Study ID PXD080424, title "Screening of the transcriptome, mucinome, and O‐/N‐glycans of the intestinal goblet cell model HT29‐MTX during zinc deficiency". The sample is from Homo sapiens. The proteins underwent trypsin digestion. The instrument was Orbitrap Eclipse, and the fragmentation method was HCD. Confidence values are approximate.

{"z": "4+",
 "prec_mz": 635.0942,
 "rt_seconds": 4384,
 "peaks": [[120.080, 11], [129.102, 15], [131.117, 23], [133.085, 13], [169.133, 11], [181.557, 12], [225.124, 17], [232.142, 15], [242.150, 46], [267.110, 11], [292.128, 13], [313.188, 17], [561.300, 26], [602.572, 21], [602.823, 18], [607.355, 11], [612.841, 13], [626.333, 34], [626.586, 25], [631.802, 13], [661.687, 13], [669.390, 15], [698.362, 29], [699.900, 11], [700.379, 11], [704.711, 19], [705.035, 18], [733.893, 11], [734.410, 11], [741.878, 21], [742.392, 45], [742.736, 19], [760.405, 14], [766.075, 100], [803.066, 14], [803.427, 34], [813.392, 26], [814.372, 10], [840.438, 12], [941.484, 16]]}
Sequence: LQAIEHELHELGLLKDHSLEGR
ID confidence: very strong, 99%
Modifications: none
Precursor error: +3.1 ppm
Intensity explained: 50%
Protein's organism: Homo sapiens
Observed mass: 2536.348 Da
Residues whose order the peaks leave open: L1-Q2, H6-E10, G12-L13, S18-E20, G21-R22
Matched peaks:
225.124 → b2-17
232.142 → y2
242.150 → b2
267.110 → EH internal
313.188 → b3
561.300 → y5
612.841 → y11(2+)
661.687 → y17(3+)
669.390 → y12(2+)
698.362 → y6
704.711 → y18(3+)
742.392 → b13(2+)
766.075 → y20(3+)
813.392 → y7
941.484 → y8